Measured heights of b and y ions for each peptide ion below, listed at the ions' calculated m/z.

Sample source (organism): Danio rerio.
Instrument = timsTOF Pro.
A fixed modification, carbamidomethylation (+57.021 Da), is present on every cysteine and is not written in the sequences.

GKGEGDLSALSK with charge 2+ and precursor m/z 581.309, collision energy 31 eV
[347.229,1.00] = y3|[418.266,0.94] = y4|[505.298,0.79] = y5|[618.382,0.69] = y6|[234.145,0.66] = y2|
[790.430,0.60] = y8|[976.495,0.57] = y10|[919.473,0.53] = y9|[429.209,0.51] = b5|[372.188,0.48] = b4|
[733.409,0.48] = y7|[815.389,0.46] = b9|[928.473,0.39] = b10|[544.236,0.28] = b6|[657.320,0.26] = b7|
[1015.505,0.24] = b11|[744.352,0.10] = b8

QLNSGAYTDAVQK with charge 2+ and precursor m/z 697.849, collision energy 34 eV
[374.240,1.00] = y3|[824.415,0.59] = y7|[356.193,0.46] = b3|[445.277,0.46] = y4|[661.352,0.39] = y6|
[275.171,0.38] = y2|[500.246,0.37] = b5|[734.347,0.37] = b7|[1021.458,0.37] = b10|[950.421,0.36] = b9|
[1120.527,0.33] = b11|[952.473,0.28] = y9|[571.283,0.25] = b6|[895.452,0.25] = y8|[560.304,0.24] = y5|
[1153.548,0.23] = y11|[1039.505,0.16] = y10

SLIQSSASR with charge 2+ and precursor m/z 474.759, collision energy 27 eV
[507.252,1.00] = y5|[635.311,0.92] = y6|[748.395,0.46] = y7|[333.188,0.16] = y3|[420.220,0.14] = y4|
[442.266,0.13] = b4|[861.479,0.12] = y8|[201.123,0.12] = b2|[314.207,0.08] = b3

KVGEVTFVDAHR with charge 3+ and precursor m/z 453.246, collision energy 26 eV
[597.310,1.00] = y5|[372.693,0.92] = y6++|[513.303,0.70] = b5|[761.419,0.67] = b7|[614.351,0.63] = b6|
[845.426,0.63] = y7|[498.242,0.44] = y4|[383.215,0.40] = y3|[744.379,0.19] = y6|[312.178,0.14] = y2

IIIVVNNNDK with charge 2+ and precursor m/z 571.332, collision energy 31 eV
[703.337,1.00] = y6|[604.269,0.82] = y5|[802.405,0.72] = y7|[490.226,0.46] = y4|[227.175,0.45] = b2|
[340.259,0.41] = b3|[262.140,0.36] = y2|[376.183,0.34] = y3|[915.489,0.33] = y8|[538.396,0.06] = b5|
[439.328,0.04] = b4|[1028.573,0.04] = y9

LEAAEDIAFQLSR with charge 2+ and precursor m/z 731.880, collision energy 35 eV
[375.235,1.00] = y3|[629.278,0.75] = b6|[834.483,0.75] = y7|[314.171,0.70] = b3|[262.151,0.64] = y2|
[721.399,0.64] = y6|[503.294,0.62] = y4|[1078.553,0.60] = y9|[1149.590,0.53] = y10|[385.208,0.52] = b4|
[1220.627,0.48] = y11|[960.467,0.45] = b9|[742.362,0.44] = b7|[650.362,0.37] = y5|[243.134,0.32] = b2|
[813.399,0.29] = b8|[1349.670,0.29] = y12|[514.251,0.18] = b5|[1201.610,0.14] = b11|[949.510,0.12] = y8

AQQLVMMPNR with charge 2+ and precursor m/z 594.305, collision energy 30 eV
[747.364,1.00] = y6|[648.296,0.95] = y5|[386.215,0.90] = y3|[517.255,0.63] = y4|[328.162,0.44] = b3|
[860.448,0.41] = y7|[988.507,0.31] = y8|[289.162,0.16] = y2|[441.246,0.16] = b4|[200.103,0.14] = b2|
[671.354,0.14] = b6|[540.314,0.07] = b5|[802.395,0.05] = b7

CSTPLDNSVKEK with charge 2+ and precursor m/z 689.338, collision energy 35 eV
[349.118,1.00] = b3|[404.250,0.65] = y3|[248.070,0.60] = b2|[590.351,0.56] = y5|[819.421,0.56] = y7|
[1029.557,0.55] = y9|[704.394,0.40] = y6|[932.505,0.26] = y8|[276.155,0.22] = y2|[503.319,0.10] = y4|
[674.281,0.10] = b6|[974.425,0.09] = b9|[1130.605,0.09] = y10

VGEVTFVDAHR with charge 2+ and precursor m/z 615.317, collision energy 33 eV
[845.426,1.00] = y7|[744.379,0.92] = y6|[597.310,0.67] = y5|[498.242,0.57] = y4|[286.140,0.53] = b3|
[383.215,0.39] = y3|[944.495,0.24] = y8|[385.208,0.22] = b4|[847.420,0.15] = b8|[486.256,0.14] = b5|
[1130.559,0.14] = y10|[633.324,0.10] = b6|[312.178,0.06] = y2|[1073.537,0.06] = y9

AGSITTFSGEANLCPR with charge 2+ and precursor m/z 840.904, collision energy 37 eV
[329.182,1.00] = b4|[916.431,0.92] = y8|[730.366,0.86] = y6|[678.346,0.78] = b7|[1003.463,0.70] = y9|
[659.329,0.66] = y5|[272.172,0.62] = y2|[951.442,0.52] = b10|[1022.479,0.50] = b11|[1251.579,0.44] = y11|
[765.378,0.42] = b8|[859.409,0.40] = y7|[545.286,0.38] = y4|[1352.626,0.38] = y12|[822.399,0.36] = b9|
[216.098,0.30] = b3|[430.230,0.20] = b5|[432.202,0.20] = y3|[531.277,0.20] = b6|[1150.531,0.20] = y10|
[1136.522,0.18] = b12

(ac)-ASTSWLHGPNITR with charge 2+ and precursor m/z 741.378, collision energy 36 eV
[302.135,1.00] = b3|[389.167,0.97] = b4|[794.427,0.60] = y7|[575.246,0.56] = b5|[503.294,0.53] = y4|
[600.346,0.53] = y5|[1307.638,0.45] = b12|[389.251,0.42] = y3|[688.330,0.34] = b6|[657.368,0.27] = y6|
[1180.622,0.27] = y10|[882.410,0.26] = b8|[276.167,0.22] = y2|[1093.590,0.12] = y9|[907.511,0.11] = y8|
[1368.702,0.11] = y12|[825.389,0.10] = b7

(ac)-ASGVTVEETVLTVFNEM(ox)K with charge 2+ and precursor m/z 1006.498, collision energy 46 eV
[258.108,1.00] = b3|[997.502,1.00] = y8|[458.225,0.71] = b5|[357.177,0.67] = b4|[557.293,0.53] = b6|
[884.418,0.37] = y7|[684.302,0.31] = y5|[686.336,0.25] = b7|[423.191,0.23] = y3|[294.148,0.20] = y2|
[537.234,0.18] = y4|[1197.618,0.12] = y10|[783.371,0.11] = y6|[1455.704,0.11] = y12|[1015.494,0.11] = b10|
[916.426,0.09] = b9|[1096.571,0.07] = y9|[1326.661,0.06] = y11|[815.378,0.06] = b8|[1128.578,0.06] = b11|
[1229.626,0.05] = b12|[1554.772,0.03] = y13|[1655.820,0.02] = y14|[1328.694,0.02] = b13

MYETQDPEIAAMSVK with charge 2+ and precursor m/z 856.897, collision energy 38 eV
[295.111,1.00] = b2|[653.260,0.66] = b5|[464.254,0.53] = y4|[606.328,0.51] = y6|[768.287,0.49] = b6|
[535.291,0.45] = y5|[1060.534,0.45] = y10|[525.201,0.43] = b4|[424.154,0.41] = b3|[719.412,0.38] = y7|
[848.455,0.38] = y8|[945.507,0.25] = y9|[994.382,0.24] = b8|[1178.503,0.23] = b10|[1107.466,0.16] = b9|
[333.213,0.10] = y3|[1188.593,0.10] = y11|[1289.641,0.10] = y12